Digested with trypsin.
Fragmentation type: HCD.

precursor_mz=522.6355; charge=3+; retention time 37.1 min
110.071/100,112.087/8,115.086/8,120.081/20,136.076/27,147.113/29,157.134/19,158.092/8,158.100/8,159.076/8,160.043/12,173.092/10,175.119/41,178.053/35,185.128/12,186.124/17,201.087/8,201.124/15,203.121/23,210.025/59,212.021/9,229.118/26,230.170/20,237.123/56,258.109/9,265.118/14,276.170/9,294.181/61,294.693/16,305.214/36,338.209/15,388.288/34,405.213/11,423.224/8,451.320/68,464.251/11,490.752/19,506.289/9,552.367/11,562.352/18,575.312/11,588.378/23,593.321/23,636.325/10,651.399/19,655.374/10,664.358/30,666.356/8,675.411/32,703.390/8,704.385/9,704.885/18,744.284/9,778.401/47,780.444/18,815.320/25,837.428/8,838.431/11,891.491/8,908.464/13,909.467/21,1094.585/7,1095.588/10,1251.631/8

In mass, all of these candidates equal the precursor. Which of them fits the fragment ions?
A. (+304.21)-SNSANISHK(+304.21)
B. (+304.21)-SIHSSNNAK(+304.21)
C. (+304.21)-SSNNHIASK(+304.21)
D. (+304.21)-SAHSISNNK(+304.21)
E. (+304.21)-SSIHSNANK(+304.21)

Option: A; peptide: (+304.21)-SNSANISHK(+304.21). Matched b and y ions per candidate: 10 for A, 1 for B, 2 for C, 1 for D and 1 for E.

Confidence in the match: 99%
Labelled peaks: immonium H = 110.07; y1 = 451.32; b5 = 778.40; intact tag = 305.21; y3 = 675.41; b4 = 664.36; y2 = 588.38; b3 = 593.32; y2(2+) = 294.69; y3(2+) = 338.21; b3-18 = 575.31; b2 = 506.29; b6 = 891.49